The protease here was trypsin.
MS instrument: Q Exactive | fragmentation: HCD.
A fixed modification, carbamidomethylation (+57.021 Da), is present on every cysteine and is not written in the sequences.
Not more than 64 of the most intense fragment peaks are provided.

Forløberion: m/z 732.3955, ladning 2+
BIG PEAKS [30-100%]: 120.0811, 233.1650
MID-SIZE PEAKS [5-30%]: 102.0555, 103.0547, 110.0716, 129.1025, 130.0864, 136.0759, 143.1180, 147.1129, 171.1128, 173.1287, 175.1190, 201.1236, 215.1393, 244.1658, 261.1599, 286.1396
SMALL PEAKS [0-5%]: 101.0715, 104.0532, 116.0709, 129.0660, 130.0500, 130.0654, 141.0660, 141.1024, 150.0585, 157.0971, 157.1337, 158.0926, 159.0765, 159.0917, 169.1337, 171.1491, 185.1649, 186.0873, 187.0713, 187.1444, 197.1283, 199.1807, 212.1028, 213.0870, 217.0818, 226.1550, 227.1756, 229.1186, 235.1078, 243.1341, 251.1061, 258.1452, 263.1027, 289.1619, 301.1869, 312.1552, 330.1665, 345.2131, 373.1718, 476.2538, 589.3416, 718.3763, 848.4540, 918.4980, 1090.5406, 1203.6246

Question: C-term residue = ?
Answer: Lysine [K].

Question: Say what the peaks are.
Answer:
immonium F 120.0811
a2 233.1650
b2 261.1599
y1-H2O 129.1025
internal-LG-CO 143.1180
y2 244.1658
internal-LG 171.1128
y1 147.1129
internal-LGD 286.1396
immonium E 102.0555
internal-SL 201.1236
y1-NH3 130.0864
internal-SL-CO 173.1287
internal-LE-CO 215.1393
y3 345.2131
internal-IL-CO 199.1807
immonium M 104.0532
y10 1090.5406
y11 1203.6246
internal-SLE-H2O 312.1552
internal-SLE 330.1665
internal-LE 243.1341
internal-IL 227.1756
y4 476.2538
internal-LGDS 373.1718
y5 589.3416
y2-H2O 226.1550
y6 718.3763
y8 918.4980

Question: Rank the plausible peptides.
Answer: FILGDSLELMTPK
ID confidence: high, 99%
Other possibilities: none

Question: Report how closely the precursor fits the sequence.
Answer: The computed m/z is 732.3944; the error is therefore +1.6 ppm.

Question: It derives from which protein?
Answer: tRNA hydroxylation protein P (EAY07_15720, A0AAW4AZ93), residues 395 to 407; the same sequence is also encoded elsewhere (other genes: 2).

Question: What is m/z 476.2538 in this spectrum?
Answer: Ion: y4. m/z: 476.2538. Corresponds to the last 4 residues (MTPK), charge 1+.

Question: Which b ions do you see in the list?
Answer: b2.